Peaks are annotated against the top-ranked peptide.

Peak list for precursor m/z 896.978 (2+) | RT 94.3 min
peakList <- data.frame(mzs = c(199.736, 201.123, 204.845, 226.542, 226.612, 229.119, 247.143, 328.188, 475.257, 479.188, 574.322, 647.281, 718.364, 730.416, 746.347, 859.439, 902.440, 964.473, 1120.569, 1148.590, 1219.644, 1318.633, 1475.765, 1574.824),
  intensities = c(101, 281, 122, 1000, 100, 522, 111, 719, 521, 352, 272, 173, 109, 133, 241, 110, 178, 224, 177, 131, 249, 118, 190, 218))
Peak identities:
- 964.473: y9
- 1120.569: y11
- 1219.644: y12
- 229.119: b2
- 328.188: b3
- 475.257: b4
- 574.322: b5
- 730.416: b7
- 1475.765: b14
- 1574.824: b15
- 201.123: a2
- 247.143: internal-VF
- 479.188: internal-PHED
- 647.281: internal-PHEDPA
Possible identities:
1) DIVFVVGVPHEDPAVIS [high]
Chemical formula: C83H129N19O25; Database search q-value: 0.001; Protein match: DUF3798 domain-containing protein (Ferpe_1690, H9UE05); Protein positions: 107-123

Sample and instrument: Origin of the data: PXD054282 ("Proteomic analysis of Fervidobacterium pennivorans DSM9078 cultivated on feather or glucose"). Sample organism: Fervidobacterium pennivorans DSM 9078. Experimental condition: strain: DSM 9078; genome: CP003260. The peptides result from digestion with trypsin. These spectra were measured on Orbitrap Exploris 480.